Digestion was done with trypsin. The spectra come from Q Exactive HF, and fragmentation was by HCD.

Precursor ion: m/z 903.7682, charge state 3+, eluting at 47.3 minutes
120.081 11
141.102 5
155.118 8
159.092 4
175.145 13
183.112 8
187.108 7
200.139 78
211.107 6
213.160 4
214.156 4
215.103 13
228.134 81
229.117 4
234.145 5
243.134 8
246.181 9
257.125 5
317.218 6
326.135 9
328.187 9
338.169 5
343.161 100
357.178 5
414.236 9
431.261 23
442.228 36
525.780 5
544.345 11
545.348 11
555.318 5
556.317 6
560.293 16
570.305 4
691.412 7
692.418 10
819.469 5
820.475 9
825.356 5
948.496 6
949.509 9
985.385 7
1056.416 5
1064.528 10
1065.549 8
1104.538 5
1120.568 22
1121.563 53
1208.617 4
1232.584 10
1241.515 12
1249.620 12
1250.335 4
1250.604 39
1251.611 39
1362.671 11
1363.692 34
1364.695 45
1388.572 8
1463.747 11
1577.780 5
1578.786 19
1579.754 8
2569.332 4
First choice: IPIAGVAGDQQSALFGQAC[+57.0215]FEEGESK
Estimated confidence: fairly high
Lower-ranked matches: -
PTMs: carbamidomethylation on C19
Formula: C117H181N31O41S
Theoretical neutral mass: 2708.2752 Da
Precursor error: +2.8 ppm
Bonds covered: 7 of 25
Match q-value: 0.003
Precursor neutral mass: 2708.283 Da
Order taken from the database: I1-A13, G16-Q17, F20-E24, S25-K26
Peak labels: imm. F at 120.081; y2 at 234.145; y7 at 825.356; y8 at 985.385; y9 at 1056.416; b12-17 at 1120.568; b13 at 1208.617; y11 at 1241.515; y12 at 1388.572